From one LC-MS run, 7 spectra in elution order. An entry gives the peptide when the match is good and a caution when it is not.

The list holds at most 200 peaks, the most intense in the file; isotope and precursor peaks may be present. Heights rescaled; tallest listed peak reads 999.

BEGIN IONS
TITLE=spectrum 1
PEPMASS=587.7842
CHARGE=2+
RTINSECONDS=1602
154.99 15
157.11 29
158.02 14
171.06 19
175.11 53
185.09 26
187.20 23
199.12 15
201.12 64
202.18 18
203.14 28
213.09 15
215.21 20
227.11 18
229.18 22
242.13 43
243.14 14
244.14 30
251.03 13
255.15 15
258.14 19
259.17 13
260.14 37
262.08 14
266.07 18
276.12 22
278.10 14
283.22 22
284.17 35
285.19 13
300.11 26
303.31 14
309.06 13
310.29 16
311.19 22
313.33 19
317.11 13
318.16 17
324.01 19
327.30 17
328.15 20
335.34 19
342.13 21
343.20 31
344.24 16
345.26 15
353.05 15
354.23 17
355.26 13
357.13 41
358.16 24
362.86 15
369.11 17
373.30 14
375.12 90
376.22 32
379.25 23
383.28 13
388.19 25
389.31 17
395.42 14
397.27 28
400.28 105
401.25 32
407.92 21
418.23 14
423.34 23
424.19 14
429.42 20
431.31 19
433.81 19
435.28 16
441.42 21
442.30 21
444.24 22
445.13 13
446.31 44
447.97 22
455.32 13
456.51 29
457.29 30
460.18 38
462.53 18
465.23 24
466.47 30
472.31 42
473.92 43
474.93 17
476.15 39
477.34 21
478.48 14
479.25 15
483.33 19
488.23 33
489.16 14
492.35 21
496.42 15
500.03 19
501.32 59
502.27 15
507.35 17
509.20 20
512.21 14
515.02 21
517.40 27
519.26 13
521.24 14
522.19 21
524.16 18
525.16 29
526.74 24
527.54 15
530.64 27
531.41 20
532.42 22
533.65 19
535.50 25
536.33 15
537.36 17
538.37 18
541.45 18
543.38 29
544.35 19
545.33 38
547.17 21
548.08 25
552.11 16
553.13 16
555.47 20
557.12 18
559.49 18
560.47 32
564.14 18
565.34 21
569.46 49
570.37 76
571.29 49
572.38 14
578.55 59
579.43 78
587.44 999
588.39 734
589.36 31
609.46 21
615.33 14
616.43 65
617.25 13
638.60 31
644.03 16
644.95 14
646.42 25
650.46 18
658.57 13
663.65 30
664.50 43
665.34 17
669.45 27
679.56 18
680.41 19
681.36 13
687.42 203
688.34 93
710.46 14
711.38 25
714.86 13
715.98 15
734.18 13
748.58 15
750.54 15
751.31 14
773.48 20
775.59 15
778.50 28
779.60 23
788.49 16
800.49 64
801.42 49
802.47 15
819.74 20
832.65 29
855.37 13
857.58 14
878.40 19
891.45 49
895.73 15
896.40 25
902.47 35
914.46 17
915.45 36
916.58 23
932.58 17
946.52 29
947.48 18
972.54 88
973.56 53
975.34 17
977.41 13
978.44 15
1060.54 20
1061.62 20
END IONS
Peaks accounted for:
  303.31 y(3)
  400.28 y(4)
  501.32 y(5)
  616.43 y(6)
  687.42 y(7)
  800.49 y(8)
  915.45 y(9)
  972.54 y(10)
  203.14 b(2)
  260.14 b(3)
  375.12 b(4)
  488.23 b(5)
  383.28 y(4)-NH3
  185.09 b(2)-H2O
  242.13 b(3)-H2O
  357.13 b(4)-H2O
  855.37 b(9)-NH3
  175.11 a(2)
  376.22 b(4) M+1
  401.25 y(4) M+1
  489.16 b(5) M+1
  502.27 y(5) M+1
  617.25 y(6) M+1
  688.34 y(7) M+1
  916.58 y(9) M+1
  973.56 y(10) M+1
Peptide call: N(deam)SGDIADTPGVK
Match confidence: high
Modified residues: deamidation on N1 | Precursor error: +2.1 ppm | Matched intensity: 19% | Cleavages seen: 8 of 11 | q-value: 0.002 | Order not fixed by the main ion series: N1-S2, G10-K12

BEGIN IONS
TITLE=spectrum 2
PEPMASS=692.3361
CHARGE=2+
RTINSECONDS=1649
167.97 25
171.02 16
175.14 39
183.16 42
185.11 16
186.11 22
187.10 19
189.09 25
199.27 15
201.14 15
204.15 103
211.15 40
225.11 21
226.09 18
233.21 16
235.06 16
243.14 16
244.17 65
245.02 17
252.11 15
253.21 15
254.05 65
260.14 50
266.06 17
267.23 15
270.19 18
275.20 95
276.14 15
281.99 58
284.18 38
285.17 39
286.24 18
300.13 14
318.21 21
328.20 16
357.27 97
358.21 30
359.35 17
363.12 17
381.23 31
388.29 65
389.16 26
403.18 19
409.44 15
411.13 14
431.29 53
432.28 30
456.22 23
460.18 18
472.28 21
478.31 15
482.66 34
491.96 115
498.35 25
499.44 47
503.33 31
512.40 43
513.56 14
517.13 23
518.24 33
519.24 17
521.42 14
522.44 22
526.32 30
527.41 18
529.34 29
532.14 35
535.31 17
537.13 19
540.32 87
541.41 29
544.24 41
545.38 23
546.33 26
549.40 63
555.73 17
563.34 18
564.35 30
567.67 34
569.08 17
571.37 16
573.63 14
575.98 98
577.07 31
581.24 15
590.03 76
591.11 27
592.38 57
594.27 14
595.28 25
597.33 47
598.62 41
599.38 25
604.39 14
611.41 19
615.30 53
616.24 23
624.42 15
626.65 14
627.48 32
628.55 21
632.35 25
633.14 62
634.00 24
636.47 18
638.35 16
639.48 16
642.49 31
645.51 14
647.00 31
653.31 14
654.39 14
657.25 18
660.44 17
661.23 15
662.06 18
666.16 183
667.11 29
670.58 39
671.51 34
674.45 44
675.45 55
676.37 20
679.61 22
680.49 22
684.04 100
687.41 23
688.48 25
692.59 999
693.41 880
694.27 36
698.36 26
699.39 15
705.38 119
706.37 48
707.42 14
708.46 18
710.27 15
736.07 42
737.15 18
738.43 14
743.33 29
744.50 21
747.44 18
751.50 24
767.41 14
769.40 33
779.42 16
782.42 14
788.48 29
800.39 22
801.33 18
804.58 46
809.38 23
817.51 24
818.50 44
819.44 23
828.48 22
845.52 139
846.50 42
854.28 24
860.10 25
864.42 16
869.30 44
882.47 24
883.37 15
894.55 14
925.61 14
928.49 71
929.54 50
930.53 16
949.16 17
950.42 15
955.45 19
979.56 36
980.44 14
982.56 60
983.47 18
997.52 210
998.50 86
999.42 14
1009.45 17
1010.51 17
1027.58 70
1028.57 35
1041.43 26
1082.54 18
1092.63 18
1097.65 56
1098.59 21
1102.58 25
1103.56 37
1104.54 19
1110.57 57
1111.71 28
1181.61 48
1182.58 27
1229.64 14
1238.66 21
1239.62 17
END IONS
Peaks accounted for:
  260.14 y(2)
  357.27 y(3)
  456.22 y(4)
  769.40 y(7)
  244.17 b(2)
  381.23 b(3)
  544.24 b(4)
  615.30 b(5)
  743.33 b(6)
  800.39 b(7)
  928.49 b(8)
  1027.58 b(9)
  243.14 y(2)-NH3
  624.42 y(6)-NH3
  363.12 b(3)-H2O
  526.32 b(4)-H2O
  597.33 b(5)-H2O
  782.42 b(7)-H2O
  1010.51 b(9)-NH3
  358.21 y(3) M+1
  616.24 b(5) M+1
  929.54 b(8) M+1
  1028.57 b(9) M+1
Peptide call: NEHYAQGQVPLQ
Match confidence: moderate

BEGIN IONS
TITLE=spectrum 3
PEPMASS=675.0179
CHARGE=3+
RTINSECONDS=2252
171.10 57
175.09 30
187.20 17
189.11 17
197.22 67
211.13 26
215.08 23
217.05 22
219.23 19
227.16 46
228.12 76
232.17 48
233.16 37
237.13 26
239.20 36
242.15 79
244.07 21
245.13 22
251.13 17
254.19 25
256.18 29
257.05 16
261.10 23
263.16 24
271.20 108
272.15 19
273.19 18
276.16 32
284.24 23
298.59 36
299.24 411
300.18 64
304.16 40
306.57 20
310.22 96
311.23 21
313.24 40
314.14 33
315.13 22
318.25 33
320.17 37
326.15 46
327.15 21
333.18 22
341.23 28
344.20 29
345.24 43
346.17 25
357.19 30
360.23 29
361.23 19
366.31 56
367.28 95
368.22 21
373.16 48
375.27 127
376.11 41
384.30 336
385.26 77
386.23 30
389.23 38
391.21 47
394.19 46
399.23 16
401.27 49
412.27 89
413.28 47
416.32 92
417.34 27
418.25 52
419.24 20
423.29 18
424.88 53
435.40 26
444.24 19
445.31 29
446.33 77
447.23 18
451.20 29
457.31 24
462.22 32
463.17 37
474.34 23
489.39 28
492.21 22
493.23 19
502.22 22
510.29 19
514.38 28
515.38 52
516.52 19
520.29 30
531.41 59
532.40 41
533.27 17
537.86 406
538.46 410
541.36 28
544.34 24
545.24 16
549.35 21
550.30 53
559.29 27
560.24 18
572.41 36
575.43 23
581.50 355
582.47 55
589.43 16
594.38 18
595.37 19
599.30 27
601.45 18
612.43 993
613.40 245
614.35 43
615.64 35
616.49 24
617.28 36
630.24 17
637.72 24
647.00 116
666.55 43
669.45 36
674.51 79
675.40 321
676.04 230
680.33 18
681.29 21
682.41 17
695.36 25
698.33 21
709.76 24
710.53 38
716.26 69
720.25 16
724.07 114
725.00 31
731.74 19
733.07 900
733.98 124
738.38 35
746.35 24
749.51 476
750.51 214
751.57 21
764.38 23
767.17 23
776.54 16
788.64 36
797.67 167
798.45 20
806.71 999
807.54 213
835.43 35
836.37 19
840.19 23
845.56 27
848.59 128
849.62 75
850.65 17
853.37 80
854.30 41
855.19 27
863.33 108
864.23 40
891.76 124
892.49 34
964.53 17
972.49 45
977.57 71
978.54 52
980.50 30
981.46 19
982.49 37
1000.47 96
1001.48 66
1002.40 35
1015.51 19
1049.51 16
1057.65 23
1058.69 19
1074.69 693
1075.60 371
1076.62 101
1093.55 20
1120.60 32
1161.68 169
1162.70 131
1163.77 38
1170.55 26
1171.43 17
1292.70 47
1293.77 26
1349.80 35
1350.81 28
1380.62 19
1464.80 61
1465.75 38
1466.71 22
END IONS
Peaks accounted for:
  175.09 y(1)
  232.17 y(2)
  345.24 y(3)
  416.32 y(4)
  515.38 y(5)
  612.43 y(6)
  749.51 y(7)
  375.27 y(7)++
  848.59 y(8)
  977.57 y(9)
  1074.69 y(10)
  537.86 y(10)++
  1161.68 y(11)
  581.50 y(11)++
  1292.70 y(12)
  647.00 y(12)++
  1349.80 y(13)
  1464.80 y(14)
  733.07 y(14)++
  806.71 y(15)++
  863.33 y(16)++
  891.76 y(17)++
  242.15 b(3)
  299.24 b(4)
  412.27 b(5)
  559.29 b(6)
  724.07 y(14)-H2O++
  797.67 y(15)-H2O++
  541.36 b(6)-H2O
  271.20 a(4)
  384.30 a(5)
  417.34 y(4) M+1
  516.52 y(5) M+1
  613.40 y(6) M+1
  750.51 y(7) M+1
  849.62 y(8) M+1
  978.54 y(9) M+1
  1075.60 y(10) M+1
  1162.70 y(11) M+1
  1293.77 y(12) M+1
  1350.81 y(13) M+1
  1465.75 y(14) M+1
Peptide call: AGIGIFN(deam)GMSPEVHPVALGR
Match confidence: very high
Modified residues: deamidation on N7 | Precursor error: -1.9 ppm | Matched intensity: 58% | Cleavages seen: 17 of 19 | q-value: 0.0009 | Order not fixed by the main ion series: A1-I3

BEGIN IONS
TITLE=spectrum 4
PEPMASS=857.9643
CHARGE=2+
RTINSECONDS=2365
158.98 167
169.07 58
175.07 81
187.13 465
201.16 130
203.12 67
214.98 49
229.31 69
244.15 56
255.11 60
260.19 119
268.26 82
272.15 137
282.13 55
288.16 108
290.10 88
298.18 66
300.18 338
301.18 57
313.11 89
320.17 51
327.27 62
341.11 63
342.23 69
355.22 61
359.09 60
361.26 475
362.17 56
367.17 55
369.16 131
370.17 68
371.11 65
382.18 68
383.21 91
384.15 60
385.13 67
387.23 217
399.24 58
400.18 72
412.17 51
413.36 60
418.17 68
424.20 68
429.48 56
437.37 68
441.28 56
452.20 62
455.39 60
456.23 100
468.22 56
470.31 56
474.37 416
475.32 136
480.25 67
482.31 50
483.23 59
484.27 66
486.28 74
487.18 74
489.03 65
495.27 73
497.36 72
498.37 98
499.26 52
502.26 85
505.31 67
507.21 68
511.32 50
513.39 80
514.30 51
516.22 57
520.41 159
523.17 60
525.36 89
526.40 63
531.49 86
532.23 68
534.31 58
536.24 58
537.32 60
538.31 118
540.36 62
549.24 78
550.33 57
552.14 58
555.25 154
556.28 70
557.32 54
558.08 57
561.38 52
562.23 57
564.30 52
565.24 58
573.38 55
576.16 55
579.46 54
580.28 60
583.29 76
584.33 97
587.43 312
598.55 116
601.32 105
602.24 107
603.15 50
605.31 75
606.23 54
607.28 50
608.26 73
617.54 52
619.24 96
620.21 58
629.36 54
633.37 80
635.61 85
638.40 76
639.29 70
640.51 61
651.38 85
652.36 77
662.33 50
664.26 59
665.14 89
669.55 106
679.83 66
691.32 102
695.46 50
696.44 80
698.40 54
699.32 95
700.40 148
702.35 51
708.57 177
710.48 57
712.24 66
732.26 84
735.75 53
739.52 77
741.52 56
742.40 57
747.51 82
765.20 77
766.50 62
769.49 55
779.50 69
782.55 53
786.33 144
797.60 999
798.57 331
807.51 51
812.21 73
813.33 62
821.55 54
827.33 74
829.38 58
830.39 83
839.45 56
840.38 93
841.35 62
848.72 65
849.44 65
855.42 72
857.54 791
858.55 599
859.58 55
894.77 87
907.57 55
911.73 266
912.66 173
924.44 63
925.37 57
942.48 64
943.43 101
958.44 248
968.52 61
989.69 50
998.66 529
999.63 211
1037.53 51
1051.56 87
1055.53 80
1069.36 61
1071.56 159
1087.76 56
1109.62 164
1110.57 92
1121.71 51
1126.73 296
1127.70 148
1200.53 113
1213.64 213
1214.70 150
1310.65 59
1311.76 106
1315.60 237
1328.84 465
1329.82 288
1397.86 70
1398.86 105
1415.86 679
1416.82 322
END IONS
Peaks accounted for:
  260.19 y(2)
  361.26 y(3)
  474.37 y(4)
  587.43 y(5)
  797.60 y(7)
  911.73 y(8)
  998.66 y(9)
  1126.73 y(10)
  1328.84 y(12)
  665.14 y(12)++
  1415.86 y(13)
  708.57 y(13)++
  187.13 b(2)
  300.18 b(3)
  387.23 b(4)
  502.26 b(5)
  1311.76 y(12)-NH3
  169.07 b(2)-H2O
  282.13 b(3)-H2O
  369.16 b(4)-H2O
  484.27 b(5)-H2O
  699.32 b(7)-H2O
  786.33 b(8)-H2O
  272.15 a(3)
  561.38 a(6)
  700.40 b(7)-NH3 or y(6)
  1213.64 y(11) or a(12)
  362.17 y(3) M+1
  475.32 y(4) M+1
  798.57 y(7) M+1
  912.66 y(8) M+1
  999.63 y(9) M+1
  1127.70 y(10) M+1
  1329.82 y(12) M+1
  1416.82 y(13) M+1
Peptide call: DALSN(deam)SQSNPLLLTLK
Match confidence: high
Alternative assignments: DALSNSQSN(deam)PLLLTLK (very low); DALSNSQ(deam)SNPLLLTLK (very low)
The peaks do not settle the modification site.
Modified residues: deamidation on N5 | Precursor error: -0.5 ppm | Matched intensity: 40% | Cleavages seen: 12 of 15 | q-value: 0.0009 | Order not fixed by the main ion series: D1-A2, P10-L11, L15-K16

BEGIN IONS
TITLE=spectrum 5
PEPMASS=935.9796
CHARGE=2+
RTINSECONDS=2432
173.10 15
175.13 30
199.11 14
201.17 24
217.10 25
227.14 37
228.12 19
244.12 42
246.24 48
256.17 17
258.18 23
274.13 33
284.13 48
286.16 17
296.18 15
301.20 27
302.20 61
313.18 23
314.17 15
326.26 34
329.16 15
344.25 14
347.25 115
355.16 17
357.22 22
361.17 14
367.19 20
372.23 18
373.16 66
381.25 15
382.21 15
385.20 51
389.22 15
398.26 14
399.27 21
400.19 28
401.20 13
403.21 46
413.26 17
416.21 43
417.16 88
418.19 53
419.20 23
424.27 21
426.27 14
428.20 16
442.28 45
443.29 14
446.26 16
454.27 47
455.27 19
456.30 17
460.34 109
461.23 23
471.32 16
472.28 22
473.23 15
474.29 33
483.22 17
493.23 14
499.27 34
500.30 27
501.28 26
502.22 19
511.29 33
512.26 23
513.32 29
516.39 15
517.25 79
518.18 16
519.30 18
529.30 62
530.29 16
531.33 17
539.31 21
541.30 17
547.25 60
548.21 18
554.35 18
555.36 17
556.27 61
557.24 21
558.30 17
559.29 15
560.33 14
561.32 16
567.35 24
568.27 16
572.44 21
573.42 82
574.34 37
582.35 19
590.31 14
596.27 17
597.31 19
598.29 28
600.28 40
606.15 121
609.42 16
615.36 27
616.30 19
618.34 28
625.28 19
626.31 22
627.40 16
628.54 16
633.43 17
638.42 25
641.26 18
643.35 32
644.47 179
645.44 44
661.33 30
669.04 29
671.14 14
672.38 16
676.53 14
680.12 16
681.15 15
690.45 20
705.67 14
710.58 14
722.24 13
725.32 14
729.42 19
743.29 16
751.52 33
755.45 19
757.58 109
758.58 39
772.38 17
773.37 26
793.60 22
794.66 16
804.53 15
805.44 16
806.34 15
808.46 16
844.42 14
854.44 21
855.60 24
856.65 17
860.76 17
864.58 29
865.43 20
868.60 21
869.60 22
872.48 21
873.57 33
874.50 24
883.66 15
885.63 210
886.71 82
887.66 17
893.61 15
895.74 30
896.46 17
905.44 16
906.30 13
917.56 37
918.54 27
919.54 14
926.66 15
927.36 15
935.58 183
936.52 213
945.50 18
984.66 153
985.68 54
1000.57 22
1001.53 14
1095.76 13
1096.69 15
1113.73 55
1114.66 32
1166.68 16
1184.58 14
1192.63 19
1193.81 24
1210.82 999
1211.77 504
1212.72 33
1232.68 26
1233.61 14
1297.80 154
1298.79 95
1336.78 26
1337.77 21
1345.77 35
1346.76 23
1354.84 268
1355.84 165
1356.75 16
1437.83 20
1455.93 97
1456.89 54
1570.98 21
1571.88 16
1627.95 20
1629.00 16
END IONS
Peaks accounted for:
  175.13 y(1)
  246.24 y(2)
  347.25 y(3)
  460.34 y(4)
  573.42 y(5)
  644.47 y(6)
  757.58 y(7)
  885.63 y(8)
  984.66 y(9)
  1113.73 y(10)
  1210.82 y(11)
  606.15 y(11)++
  1297.80 y(12)
  1354.84 y(13)
  1455.93 y(14)
  1570.98 y(15)
  244.12 b(2)
  301.20 b(3)
  416.21 b(4)
  517.25 b(5)
  661.33 b(7)
  868.60 y(8)-NH3
  1193.81 y(11)-NH3
  1336.78 y(13)-H2O
  1437.83 y(14)-H2O
  499.27 b(5)-H2O
  556.27 b(6)-H2O
  643.35 b(7)-H2O
  461.23 y(4) M+1
  518.18 b(5) M+1
  557.24 b(6)-H2O M+1
  645.44 y(6) M+1
  758.58 y(7) M+1
  886.71 y(8) M+1
  985.68 y(9) M+1
  1211.77 y(11) M+1
  1298.79 y(12) M+1
  1355.84 y(13) M+1
  1456.89 y(14) M+1
  1571.88 y(15) M+1
Peptide call: (carb)-AEGDTGSPEVQIALLTAR
Match confidence: moderate

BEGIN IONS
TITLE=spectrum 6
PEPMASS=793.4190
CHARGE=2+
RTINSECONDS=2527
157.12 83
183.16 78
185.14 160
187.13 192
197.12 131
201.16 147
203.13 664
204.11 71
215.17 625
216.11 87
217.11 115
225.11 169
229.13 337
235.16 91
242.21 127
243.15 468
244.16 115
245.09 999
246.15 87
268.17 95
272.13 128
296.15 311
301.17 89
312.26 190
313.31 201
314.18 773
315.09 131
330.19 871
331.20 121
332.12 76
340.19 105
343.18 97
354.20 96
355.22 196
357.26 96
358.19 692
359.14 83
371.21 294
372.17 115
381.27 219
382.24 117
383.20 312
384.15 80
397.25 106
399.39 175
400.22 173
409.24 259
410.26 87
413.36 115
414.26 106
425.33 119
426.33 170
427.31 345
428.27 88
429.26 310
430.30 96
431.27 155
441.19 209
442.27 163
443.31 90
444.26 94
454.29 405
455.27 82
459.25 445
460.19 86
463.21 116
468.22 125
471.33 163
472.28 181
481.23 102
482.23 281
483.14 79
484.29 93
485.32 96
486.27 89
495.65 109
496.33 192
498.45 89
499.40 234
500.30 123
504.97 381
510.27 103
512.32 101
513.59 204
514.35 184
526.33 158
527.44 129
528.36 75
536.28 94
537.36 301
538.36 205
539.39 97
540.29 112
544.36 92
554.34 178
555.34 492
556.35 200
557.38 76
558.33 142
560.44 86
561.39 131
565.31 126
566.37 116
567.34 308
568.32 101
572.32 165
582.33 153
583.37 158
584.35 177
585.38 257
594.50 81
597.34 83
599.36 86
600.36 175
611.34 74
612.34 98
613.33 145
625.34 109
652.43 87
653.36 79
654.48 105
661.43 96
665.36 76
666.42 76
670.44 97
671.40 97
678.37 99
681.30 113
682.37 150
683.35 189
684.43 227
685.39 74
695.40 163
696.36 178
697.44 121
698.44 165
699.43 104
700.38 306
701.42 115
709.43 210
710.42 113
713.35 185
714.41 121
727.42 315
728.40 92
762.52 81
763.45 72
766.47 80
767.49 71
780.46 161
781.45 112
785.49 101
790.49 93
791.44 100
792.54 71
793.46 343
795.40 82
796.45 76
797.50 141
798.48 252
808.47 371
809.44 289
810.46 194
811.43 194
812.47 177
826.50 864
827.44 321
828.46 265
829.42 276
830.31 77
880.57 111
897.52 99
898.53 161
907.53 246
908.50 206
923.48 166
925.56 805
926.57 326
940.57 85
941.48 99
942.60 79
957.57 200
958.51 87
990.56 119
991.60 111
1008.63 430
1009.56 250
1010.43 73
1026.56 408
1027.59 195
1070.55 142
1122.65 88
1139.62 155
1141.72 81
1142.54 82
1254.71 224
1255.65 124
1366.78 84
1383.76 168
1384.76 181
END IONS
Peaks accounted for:
  203.13 y(2)
  661.43 y(6)
  243.15 b(2)
  314.18 b(3)
  427.31 b(4)
  555.34 b(5)
  670.44 b(6)
  727.42 b(7)
  826.50 b(8)
  925.56 b(9)
  1026.56 b(10)
  1139.62 b(11)
  1254.71 b(12)
  1383.76 b(13)
  185.14 y(2)-H2O
  225.11 b(2)-H2O
  296.15 b(3)-H2O
  409.24 b(4)-H2O
  537.36 b(5)-H2O
  652.43 b(6)-H2O
  808.47 b(8)-H2O
  907.53 b(9)-H2O
  1122.65 b(11)-NH3
  215.17 a(2)
  410.26 b(4)-H2O M+1
  428.27 b(4) M+1
  556.35 b(5) M+1
  728.40 b(7) M+1
  827.44 b(8) M+1
  926.57 b(9) M+1
  1027.59 b(10) M+1
  1384.76 b(13) M+1
Peptide call: ELALQN(deam)GVVTLDELA
Match confidence: high
Modified residues: deamidation on N6 | Precursor error: -0.8 ppm | Matched intensity: 27% | Cleavages seen: 12 of 14 | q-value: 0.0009 | Order not fixed by the main ion series: E1-L2, L14-A15

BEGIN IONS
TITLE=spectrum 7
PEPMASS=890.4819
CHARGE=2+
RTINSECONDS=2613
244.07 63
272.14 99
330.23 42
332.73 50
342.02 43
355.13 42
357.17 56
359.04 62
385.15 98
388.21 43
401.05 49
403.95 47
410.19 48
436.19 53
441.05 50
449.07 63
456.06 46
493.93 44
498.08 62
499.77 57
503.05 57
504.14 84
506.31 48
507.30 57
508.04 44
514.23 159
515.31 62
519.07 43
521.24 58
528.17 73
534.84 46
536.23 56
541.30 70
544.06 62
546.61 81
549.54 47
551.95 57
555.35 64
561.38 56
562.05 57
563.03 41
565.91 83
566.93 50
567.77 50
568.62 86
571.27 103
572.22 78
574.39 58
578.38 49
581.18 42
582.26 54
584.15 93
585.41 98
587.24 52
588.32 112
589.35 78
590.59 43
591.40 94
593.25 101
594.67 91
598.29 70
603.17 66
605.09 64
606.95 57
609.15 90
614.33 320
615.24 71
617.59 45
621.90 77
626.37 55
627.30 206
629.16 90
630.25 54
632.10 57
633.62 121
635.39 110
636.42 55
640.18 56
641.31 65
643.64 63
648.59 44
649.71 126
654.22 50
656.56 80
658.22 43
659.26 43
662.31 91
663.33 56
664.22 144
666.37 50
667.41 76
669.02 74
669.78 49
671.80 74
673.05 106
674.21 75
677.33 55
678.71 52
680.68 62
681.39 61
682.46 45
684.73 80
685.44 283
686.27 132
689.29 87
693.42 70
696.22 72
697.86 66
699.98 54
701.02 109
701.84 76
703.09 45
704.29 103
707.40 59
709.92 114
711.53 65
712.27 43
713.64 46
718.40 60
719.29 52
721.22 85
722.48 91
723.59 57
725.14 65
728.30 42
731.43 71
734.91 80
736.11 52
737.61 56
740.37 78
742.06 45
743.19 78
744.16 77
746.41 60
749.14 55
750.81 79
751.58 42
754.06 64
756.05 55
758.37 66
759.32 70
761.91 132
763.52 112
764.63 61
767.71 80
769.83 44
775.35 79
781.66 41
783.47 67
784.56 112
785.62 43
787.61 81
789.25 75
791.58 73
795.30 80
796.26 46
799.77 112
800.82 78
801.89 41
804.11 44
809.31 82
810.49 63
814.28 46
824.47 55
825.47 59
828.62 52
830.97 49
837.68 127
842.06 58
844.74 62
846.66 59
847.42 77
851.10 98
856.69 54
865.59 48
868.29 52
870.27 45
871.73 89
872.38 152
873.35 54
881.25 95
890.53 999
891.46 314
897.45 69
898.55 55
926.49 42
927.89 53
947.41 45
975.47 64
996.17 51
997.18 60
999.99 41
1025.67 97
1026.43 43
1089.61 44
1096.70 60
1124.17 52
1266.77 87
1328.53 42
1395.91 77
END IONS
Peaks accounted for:
  388.21 y(3)
  614.33 y(5)
  685.44 y(6)
  784.56 y(7)
  897.45 y(8)
  1025.67 y(9)
  1266.77 y(11)
  272.14 b(2)
  385.15 b(3)
  514.23 b(4)
  627.30 b(5)
  244.07 a(2)
  357.17 a(3)
  515.31 b(4) M+1
  615.24 y(5) M+1
  686.27 y(6) M+1
  785.62 y(7) M+1
Peptide call: (carb)-EVIELQQLVAPEVNR
Match confidence: high
Modified residues: carbamylation on the N-terminus | Precursor error: -1.9 ppm | Matched intensity: 13% | Cleavages seen: 10 of 14 | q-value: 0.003 | Order not fixed by the main ion series: E1-V2, P11-E12, V13-R15

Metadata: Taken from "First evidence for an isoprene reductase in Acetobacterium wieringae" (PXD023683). Sample details: organism: enrichment culture (Acetobacterium wieringae and Comamonas sp.); material: cells; medium: H2/bicarbonate minimal medium; treatment: isoprene; time: 10 days. Proteins were digested with trypsin. Recorded with HCD fragmentation (instrument: Orbitrap Fusion Lumos). The fragment scans are low resolution (about ±0.5 m/z).